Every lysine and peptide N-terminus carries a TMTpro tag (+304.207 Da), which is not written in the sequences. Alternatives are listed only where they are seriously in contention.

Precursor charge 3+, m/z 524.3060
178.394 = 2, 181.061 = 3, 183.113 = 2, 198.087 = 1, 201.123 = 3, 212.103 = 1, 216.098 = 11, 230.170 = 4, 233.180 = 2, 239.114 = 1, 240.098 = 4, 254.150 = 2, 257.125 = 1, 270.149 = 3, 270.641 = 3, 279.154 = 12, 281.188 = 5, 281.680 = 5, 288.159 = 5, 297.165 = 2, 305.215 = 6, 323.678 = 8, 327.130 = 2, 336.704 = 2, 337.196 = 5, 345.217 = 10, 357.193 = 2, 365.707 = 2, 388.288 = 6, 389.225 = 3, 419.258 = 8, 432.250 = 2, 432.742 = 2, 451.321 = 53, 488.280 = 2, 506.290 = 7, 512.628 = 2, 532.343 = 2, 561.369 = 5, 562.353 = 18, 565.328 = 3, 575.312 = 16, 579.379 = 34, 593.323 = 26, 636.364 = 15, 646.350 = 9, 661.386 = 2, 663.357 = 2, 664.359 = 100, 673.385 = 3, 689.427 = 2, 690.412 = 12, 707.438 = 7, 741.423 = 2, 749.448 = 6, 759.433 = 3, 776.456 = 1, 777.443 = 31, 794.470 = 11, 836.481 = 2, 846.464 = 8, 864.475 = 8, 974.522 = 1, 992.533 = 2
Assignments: 451.321 [y1 +K] | 579.379 [y2 +Q] | 707.438 [y3 +Q] | 794.470 [y4 +S] | 419.258 [b1 +N] | 506.290 [b2 +S] | 593.323 [b3 +S] | 664.359 [b4 +A] | 777.443 [b5 +L] | 864.475 [b6 +S] | 992.533 [b7 +Q] | 561.369 [y2-H2O] | 562.353 [y2-NH3] | 281.680 [y2-NH3++] | 689.427 [y3-H2O] | 690.412 [y3-NH3] | 776.456 [y4-H2O] | 389.225 [y4-NH3++] | 488.280 [b2-H2O] | 575.312 [b3-H2O] | 646.350 [b4-H2O] | 759.433 [b5-H2O] | 846.464 [b6-H2O] | 974.522 [b7-H2O] | 565.328 [a3] | 636.364 [a4] | 749.448 [a5] | 836.481 [a6] | 183.113 [int. LS-H2O] | 198.087 [int. SQ-H2O] | 201.123 [int. LS] | 216.098 [int. SQ] | 257.125 [int. QQ] | 305.215 [intact tag]
Best match: NSSALSQQK
Reliability: high
Modifications: only the fixed ones | Explained intensity: 81% | Organism: Saccharomyces cerevisiae | Neutral mass: 1569.896 Da | Order not shown by the fragments: none

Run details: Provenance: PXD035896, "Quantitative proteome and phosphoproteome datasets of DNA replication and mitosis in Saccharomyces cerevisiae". Sample: Saccharomyces cerevisiae. Experimental condition: strain: W303; material: cells; genotype: wild type; medium: YEPD (yeast extract, peptone, glucose); method: TMT isobaric labelling. Proteolytic enzyme: trypsin. Dissociation method: HCD.